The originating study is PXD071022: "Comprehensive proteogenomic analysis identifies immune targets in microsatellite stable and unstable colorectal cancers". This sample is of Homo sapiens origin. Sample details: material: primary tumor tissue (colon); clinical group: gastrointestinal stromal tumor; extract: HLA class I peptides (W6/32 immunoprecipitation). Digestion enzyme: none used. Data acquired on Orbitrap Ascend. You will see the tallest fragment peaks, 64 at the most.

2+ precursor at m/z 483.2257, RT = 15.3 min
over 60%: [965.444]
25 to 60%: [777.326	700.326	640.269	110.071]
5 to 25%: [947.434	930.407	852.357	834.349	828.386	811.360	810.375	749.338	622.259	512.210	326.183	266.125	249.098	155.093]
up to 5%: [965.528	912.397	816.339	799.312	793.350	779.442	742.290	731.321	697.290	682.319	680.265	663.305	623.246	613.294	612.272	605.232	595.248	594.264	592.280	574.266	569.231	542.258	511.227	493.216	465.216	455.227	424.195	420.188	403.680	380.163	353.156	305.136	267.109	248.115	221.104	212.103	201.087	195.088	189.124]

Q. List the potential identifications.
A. {"HQSASEHGL": "99%"}

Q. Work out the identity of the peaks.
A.
- 189.124: y2
- 326.183: y3
- 455.227: y4
- 542.258: y5
- 613.294: y6
- 700.326: y7
- 828.386: y8
- 266.125: b2
- 353.156: b3
- 424.195: b4
- 511.227: b5
- 640.269: b6
- 777.326: b7
- 834.349: b8
- 682.319: y7-H2O
- 810.375: y8-H2O
- 811.360: y8-NH3
- 248.115: b2-H2O
- 249.098: b2-NH3
- 493.216: b5-H2O
- 622.259: b6-H2O
- 623.246: b6-NH3
- 380.163: b7-H2O++
- 816.339: b8-H2O
- 612.272: a6
- 749.338: a7
- 965.444: prec
- 195.088: int(HG)
- 267.109: int(EH)
- 110.071: immonium H

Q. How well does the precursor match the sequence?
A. The mass error is +0.6 ppm, as the calculated m/z is 483.2254.

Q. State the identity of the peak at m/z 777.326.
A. You are looking at b7 at m/z 777.326, which corresponds to the first 7 residues (HQSASEH), charge 1+.

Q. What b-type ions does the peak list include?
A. b2, b3, b4, b5, b6, b7 and b8.

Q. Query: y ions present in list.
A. y2, y3, y4, y5, y6, y7 and y8.